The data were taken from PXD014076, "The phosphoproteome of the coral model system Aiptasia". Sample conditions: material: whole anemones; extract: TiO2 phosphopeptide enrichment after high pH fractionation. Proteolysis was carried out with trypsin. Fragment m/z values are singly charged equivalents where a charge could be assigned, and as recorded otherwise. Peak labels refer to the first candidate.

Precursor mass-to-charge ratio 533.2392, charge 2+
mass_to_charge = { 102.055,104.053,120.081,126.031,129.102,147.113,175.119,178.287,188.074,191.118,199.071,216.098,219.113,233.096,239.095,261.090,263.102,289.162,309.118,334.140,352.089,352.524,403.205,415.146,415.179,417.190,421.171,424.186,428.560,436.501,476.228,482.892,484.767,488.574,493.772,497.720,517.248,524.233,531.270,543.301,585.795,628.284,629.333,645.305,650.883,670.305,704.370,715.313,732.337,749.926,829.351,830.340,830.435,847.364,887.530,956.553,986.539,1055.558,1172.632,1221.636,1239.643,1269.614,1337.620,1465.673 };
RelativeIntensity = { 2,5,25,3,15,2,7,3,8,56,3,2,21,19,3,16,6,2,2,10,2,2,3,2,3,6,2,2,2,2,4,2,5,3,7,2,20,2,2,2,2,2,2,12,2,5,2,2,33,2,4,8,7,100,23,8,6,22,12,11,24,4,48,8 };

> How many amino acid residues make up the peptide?
Residue count: 9.

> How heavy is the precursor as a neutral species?
1064.464 Da, found by subtracting 1.00728 from the m/z and multiplying the difference by 2.

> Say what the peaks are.
175.119: y1+ +R
289.162: y2+ +N
403.205: y3+ +N
517.248: y4+ +N
645.305: y5+ +Q
732.337: y6+ +S
847.364: y7+ +D
424.186: y7++
497.720: y8++ +F
219.113: b2+ +AF
334.140: b3+ +D
421.171: b4+ +S
628.284: y5-NH3+
715.313: y6-NH3+
829.351: y7-H2O+
830.340: y7-NH3+
415.179: y7-H2O++
191.118: a2+
524.233: precursor-H2O++
216.098: int(SQ)
263.102: int(FD)
120.081: Imm-F

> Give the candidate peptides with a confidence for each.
{"AFDSQNNNR": "99%"}

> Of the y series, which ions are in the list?
y1, y2, y3, y4, y5, y6, y7 and y8.